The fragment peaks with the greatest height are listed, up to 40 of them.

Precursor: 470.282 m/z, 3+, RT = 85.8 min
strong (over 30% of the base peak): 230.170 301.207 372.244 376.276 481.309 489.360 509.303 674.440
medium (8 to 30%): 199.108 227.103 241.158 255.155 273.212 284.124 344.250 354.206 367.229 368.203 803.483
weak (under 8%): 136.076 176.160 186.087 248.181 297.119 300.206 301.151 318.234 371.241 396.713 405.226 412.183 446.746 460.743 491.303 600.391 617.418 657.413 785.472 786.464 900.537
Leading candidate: (tmt)-AAHPEGQLK(tmt)
Posterior probability: 0.99
Also possible: none
PTMs: a TMT 6/10/11-plex tag on the N-terminus and a TMT 6/10/11-plex tag on K9 | Elemental formula: C57[13C]8H107N15[15N]2O17 | Monoisotopic mass: 1407.8240 Da | Backbone bonds with an ion: 8 of 8 | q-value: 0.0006 | Peptide ends: one end was not made by the enzyme | Order taken from the database: none
Explained peaks: 186.087 is internal GQ, 199.108 is internal PE-28, 227.103 is internal PE, 230.170 is cleaved tag, 255.155 is b3^2, 273.212 is a1, 284.124 is internal PEG, 301.207 is b1, 344.250 is a2, 368.203 is b5^2, 372.244 is b2, 376.276 is y1, 396.713 is b6^2, 412.183 is internal PEGQ, 460.743 is b7^2, 481.309 is a3, 489.360 is y2, 509.303 is b3, 600.391 is y3-17, 617.418 is y3, 657.413 is y4-17, 674.440 is y4, 785.472 is y5-18, 786.464 is y5-17, 803.483 is y5, 900.537 is y6

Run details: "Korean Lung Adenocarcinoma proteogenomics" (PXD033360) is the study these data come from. The analysed material came from Homo sapiens. Experimental condition: material: lung tissue; clinical group: never-smoker lung adenocarcinoma without EGFR or ALK alteration; extract: tryptic peptides, high-pH reversed-phase fraction, global proteome; fraction: 14. Digested with trypsin. Fragmentation by HCD; spectra measured on Q Exactive.